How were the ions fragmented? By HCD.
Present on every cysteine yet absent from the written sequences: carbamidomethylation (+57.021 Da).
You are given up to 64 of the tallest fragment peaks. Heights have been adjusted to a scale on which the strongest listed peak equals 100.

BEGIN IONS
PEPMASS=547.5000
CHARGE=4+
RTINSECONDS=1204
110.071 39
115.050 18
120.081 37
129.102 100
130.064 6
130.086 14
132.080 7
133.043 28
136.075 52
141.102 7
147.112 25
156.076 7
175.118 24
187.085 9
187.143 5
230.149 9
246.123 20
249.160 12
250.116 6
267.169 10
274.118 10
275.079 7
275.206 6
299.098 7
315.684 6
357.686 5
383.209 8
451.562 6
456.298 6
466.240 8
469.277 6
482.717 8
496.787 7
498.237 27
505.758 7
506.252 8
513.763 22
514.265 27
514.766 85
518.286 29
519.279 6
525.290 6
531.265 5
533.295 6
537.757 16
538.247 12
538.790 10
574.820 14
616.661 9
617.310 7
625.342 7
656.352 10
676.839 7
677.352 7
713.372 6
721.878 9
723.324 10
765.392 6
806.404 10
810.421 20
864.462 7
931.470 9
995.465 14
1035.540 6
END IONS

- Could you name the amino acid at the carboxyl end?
  Lysine, written K.

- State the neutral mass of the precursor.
  Applying (m/z − 1.00728) × 4 yields 2185.971 Da.

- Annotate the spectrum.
  y1 147.112 | y2 275.206 | y6 806.404 | y8 1035.540 | y9 2+ 574.820 | y10 2+ 656.352 | y11 2+ 713.372 | b2 115.050 | b3 275.079 | y1-H2O 129.102 | y1-NH3 130.086 | immonium C(cam) 133.043 | immonium Y 136.075

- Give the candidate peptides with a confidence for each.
  GGCDGNSNNYLTKEECLKK
Confidence: confident
Alternatives: -